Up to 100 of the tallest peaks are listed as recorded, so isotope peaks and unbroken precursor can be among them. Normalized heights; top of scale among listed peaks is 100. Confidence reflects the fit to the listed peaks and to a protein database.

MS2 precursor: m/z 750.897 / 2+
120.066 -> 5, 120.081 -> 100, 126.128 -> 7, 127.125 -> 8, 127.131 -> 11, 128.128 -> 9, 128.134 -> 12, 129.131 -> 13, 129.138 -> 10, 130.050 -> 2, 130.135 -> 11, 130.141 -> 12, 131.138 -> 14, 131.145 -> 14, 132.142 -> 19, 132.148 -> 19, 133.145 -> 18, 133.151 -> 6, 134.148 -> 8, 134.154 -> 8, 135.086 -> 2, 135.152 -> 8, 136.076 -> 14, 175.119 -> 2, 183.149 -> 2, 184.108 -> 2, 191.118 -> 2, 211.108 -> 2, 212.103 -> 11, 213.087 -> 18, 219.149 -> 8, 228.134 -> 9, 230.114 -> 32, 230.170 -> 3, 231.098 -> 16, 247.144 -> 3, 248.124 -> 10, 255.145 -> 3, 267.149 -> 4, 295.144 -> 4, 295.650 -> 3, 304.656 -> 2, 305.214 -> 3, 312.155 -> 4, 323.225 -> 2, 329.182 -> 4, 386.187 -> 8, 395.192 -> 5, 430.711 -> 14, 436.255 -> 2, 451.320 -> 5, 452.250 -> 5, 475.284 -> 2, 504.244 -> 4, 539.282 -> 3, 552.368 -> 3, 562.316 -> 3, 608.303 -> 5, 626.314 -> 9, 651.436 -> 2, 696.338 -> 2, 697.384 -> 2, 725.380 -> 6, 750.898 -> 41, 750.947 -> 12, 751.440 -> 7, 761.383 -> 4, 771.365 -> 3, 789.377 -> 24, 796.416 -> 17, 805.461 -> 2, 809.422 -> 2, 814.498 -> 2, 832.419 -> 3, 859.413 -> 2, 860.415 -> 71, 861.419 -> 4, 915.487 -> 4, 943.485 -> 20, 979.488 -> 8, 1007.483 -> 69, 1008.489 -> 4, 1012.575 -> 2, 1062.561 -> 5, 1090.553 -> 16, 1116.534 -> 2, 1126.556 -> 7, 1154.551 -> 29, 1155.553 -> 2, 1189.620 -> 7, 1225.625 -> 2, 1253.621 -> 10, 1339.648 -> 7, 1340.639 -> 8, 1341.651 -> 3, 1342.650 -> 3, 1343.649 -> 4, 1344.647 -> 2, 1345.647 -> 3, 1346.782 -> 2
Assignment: (+304.21)-MMELYSGLPR
Reliability: medium
Peak annotations:
| m/z | ion |
|---|---|
| 126.128 | reporter ion |
| 127.125 | reporter ion |
| 127.131 | reporter ion |
| 128.128 | reporter ion |
| 128.134 | reporter ion |
| 129.131 | reporter ion |
| 129.138 | reporter ion |
| 130.135 | reporter ion |
| 130.141 | reporter ion |
| 131.138 | reporter ion |
| 131.145 | reporter ion |
| 132.142 | reporter ion |
| 132.148 | reporter ion |
| 133.145 | reporter ion |
| 133.151 | reporter ion |
| 134.148 | reporter ion |
| 134.154 | reporter ion |
| 135.152 | reporter ion |
| 136.076 | Imm-Y |
| 175.119 | y(1) |
| 255.145 | y(2)-NH3 |
| 305.214 | tag ion |
| 436.255 | b(1) |
| 696.338 | b(3) |
| 750.898 | parent 2+ |
| 805.461 | y(7) |
| 809.422 | b(4) |
| 1116.534 | b(7) |

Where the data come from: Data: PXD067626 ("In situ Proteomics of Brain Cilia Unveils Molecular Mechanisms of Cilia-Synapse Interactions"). The sample was obtained from Mus musculus. Sample details: extract: streptavidin-enriched biotinylated proteins; fraction: fraction 8. enzyme=trypsin. For these spectra the fragmentation method was HCD.